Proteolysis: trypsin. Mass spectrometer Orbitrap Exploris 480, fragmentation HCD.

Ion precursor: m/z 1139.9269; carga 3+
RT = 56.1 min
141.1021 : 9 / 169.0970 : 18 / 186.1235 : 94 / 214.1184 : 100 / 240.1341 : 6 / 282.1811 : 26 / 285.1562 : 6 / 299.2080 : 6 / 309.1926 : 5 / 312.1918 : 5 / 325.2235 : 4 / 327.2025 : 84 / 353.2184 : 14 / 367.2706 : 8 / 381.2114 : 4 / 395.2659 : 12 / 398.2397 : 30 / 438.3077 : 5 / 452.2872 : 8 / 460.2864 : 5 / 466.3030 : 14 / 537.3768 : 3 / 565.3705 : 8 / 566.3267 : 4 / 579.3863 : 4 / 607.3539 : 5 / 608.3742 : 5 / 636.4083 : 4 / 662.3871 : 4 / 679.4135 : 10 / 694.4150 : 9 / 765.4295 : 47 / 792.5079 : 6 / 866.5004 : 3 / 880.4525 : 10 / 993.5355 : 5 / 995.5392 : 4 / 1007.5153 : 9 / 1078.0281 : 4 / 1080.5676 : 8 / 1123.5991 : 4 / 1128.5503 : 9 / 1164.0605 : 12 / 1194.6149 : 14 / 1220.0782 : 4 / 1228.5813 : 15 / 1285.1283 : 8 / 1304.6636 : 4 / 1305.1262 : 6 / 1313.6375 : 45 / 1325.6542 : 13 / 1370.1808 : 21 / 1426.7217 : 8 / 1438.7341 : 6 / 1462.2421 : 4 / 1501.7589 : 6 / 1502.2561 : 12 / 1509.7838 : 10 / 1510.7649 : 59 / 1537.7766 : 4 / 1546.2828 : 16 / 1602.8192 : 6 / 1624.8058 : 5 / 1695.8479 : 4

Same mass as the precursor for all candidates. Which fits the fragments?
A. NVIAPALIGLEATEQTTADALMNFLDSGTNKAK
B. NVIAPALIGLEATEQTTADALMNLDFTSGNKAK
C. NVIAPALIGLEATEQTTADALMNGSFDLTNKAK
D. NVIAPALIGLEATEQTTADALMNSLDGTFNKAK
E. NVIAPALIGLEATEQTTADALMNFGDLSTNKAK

Option D, NVIAPALIGLEATEQTTADALMNSLDGTFNKAK.

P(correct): 0.99
Fragment annotation: 460.2864: y(4); 607.3539: y(5); 765.4295: y(7); 880.4525: y(8); 993.5355: y(9); 1080.5676: y(10); 1194.6149: y(11); 1325.6542: y(12); 1438.7341: y(13); 1509.7838: y(14); 1624.8058: y(15); 1695.8479: y(16); 1078.0281: y(20)++; 1128.5503: y(21)++; 1164.0605: y(22)++; 1228.5813: y(23)++; 1285.1283: y(24)++; 1313.6375: y(25)++; 1370.1808: y(26)++; 1426.7217: y(27)++; 1462.2421: y(28)++; 1510.7649: y(29)++; 1546.2828: y(30)++; 1602.8192: y(31)++; 214.1184: b(2); 327.2025: b(3); 398.2397: b(4); 566.3267: b(6); 679.4135: b(7); 792.5079: b(8); 1220.0782: y(23)-NH3++; 1305.1262: y(25)-NH3++; 1501.7589: y(29)-H2O++; 1502.2561: y(29)-NH3++; 1537.7766: y(30)-NH3++; 309.1926: b(3)-H2O; 381.2114: b(4)-NH3; 662.3871: b(7)-NH3; 186.1235: a(2); 299.2080: a(3); 141.1021: internal AP-CO; 169.0970: internal AP; 240.1341: internal APA; 282.1811: internal IAP; 353.2184: internal IAPA; 395.2659: internal PALI; 452.2872: internal PALIG; 565.3705: internal PALIGL